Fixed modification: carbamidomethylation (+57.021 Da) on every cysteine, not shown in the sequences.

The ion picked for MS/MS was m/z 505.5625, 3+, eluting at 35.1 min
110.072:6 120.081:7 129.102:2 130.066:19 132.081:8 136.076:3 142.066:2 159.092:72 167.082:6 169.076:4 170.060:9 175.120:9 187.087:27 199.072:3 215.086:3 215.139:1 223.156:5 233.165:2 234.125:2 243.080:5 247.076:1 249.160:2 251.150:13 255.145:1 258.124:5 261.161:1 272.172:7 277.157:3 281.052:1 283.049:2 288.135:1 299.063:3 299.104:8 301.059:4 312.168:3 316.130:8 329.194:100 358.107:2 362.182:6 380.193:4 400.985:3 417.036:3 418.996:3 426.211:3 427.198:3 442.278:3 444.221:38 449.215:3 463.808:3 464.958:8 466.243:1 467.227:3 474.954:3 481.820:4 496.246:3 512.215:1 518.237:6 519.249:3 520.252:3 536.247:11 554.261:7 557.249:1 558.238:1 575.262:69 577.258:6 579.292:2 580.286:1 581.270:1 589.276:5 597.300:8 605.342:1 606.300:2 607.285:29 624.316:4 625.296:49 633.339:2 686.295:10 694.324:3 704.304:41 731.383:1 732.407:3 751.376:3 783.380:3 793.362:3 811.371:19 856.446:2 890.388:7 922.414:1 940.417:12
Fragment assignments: 175.120 y1 +R, 272.172 y2 +P, 329.194 y3 +G, 444.221 y4 +D, 575.262 y5 +M, 288.135 y5²⁺, 704.304 y6 +E, 890.388 y7 +W, 251.150 b2 +HL, 380.193 b3 +Q[Deamidated], 467.227 b4 +S, 554.261 b5 +S, 625.296 b6 +A, 811.371 b7 +W, 940.417 b8 +E, 255.145 y2-NH3, 312.168 y3-NH3, 426.211 y4-H2O, 427.198 y4-NH3, 557.249 y5-H2O, 558.238 y5-NH3, 686.295 y6-H2O, 362.182 b3-H2O, 449.215 b4-H2O, 536.247 b5-H2O, 607.285 b6-H2O, 793.362 b7-H2O, 922.414 b8-H2O, 223.156 a2, 597.300 a6, 783.380 a7, 247.076 internal-MD, 258.124 internal-AW, 316.130 internal-WE, 110.072 Imm-H, 159.092 Imm-W
Match: HLQ[Deamidated]SSAWEMDGPR
Probability correct: 0.99
Elemental formula: C64H95N19O22S; Precursor error: +2.4 ppm; Intensity explained: 72%; Bonds covered: 11 of 12; Measured neutral mass: 1513.666 Da

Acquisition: Organism: Homo sapiens. Proteolytic enzyme: trypsin. Fragmentation technique: HCD.